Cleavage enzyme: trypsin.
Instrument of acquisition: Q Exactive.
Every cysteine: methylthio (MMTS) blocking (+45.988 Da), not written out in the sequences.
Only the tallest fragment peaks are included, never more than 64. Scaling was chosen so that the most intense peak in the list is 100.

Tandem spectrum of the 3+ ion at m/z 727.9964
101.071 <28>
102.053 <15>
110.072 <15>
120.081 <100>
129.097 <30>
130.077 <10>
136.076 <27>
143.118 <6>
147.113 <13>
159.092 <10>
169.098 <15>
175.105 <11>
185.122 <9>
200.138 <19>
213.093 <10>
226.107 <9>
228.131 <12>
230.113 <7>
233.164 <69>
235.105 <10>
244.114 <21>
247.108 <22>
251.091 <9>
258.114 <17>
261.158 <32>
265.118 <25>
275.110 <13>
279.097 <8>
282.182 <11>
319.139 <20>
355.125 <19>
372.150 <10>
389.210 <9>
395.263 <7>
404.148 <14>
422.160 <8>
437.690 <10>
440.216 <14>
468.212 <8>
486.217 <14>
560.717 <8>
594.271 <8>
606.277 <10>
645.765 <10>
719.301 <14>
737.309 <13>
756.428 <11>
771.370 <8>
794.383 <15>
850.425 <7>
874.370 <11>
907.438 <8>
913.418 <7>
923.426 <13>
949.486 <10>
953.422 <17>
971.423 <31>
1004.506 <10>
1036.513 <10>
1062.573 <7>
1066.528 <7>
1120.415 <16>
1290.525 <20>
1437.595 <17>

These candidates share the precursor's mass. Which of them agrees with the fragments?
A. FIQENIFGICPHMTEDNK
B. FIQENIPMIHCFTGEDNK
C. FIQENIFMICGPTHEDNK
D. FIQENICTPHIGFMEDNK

FIQENIFGICPHMTEDNK (A).

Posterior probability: 99%
Assignments: imm Q 101.07; imm H 110.07; imm F 120.08; y(1)+ 147.11; a(2)+ 233.16; y(4)-H2O++ 244.11; b(2)+ 261.16; internal QEN 372.15; y(7)++ 437.69; y(8)++ 486.22; y(9)++ 560.72; y(5)+ 606.28; y(11)++ 645.77; y(12)++ 719.30; y(6)+ 737.31; y(7)+ 874.37; b(8)+ 949.49; y(8)-H2O+ 953.42; y(8)+ 971.42; b(9)+ 1062.57; y(9)+ 1120.42; y(11)+ 1290.53; y(12)+ 1437.60